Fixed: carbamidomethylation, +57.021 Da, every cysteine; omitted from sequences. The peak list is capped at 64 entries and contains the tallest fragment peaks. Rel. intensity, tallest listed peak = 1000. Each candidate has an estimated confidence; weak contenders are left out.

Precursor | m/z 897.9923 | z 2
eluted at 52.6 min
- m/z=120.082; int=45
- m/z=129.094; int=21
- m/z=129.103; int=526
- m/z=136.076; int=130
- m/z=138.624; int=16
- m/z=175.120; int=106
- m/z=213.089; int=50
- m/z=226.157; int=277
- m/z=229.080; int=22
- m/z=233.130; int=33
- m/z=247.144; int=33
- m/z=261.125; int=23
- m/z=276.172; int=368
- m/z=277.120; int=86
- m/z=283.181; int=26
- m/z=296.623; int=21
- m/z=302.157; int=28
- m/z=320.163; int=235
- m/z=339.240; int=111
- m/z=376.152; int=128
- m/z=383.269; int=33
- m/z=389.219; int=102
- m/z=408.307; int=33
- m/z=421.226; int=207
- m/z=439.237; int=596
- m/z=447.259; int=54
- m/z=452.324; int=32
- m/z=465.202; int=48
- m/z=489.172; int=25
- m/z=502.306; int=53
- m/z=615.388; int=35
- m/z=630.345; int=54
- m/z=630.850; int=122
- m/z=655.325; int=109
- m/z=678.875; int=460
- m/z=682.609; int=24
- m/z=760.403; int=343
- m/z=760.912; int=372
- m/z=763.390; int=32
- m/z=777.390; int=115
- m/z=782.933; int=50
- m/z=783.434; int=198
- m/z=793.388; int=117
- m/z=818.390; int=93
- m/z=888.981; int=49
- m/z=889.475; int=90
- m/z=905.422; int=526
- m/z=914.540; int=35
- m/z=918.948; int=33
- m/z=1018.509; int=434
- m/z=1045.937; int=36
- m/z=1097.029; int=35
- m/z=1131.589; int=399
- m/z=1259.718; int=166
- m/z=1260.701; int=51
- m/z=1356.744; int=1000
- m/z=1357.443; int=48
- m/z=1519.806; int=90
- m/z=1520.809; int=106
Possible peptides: {"FKYPKLISYSYMVR": "very high"}
Formula: C87H131N19O20S | Monoisotopic mass: 1793.9538 Da | Matched intensity: 71% | Backbone bonds with an ion: 9 of 13 | Source protein: Epoxide hydrolase 1 (EPHX1, P07099) | Protein positions: 415-428 | Species: Homo sapiens | Observed mass: 1793.970 Da | Residues whose order the peaks leave open: F1-K2, S10-V13
Labelled peaks:
imm. F 120.082
imm. Y 136.076
y1 175.120
int PK 226.157
int YP-CO 233.130
int YP 261.125
b2 276.172
int PKL 339.240
int KYP 389.219
b3-H2O 421.226
b3 439.237
int PKLI 452.324
int YPKL 502.306
y10++ 630.345
y5 655.325
y11++ 678.875
y12++ 760.403
y12++ M+1 760.912
y6 818.390
precursor-H2O++ 888.981
precursor-NH3++ 889.475
y7 905.422
y8 1018.509
y9 1131.589
y11 1356.744
y12 1519.806
y12 M+1 1520.809

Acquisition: The sample under study is from Homo sapiens. Protein digestion was performed with trypsin. Fragmented by HCD.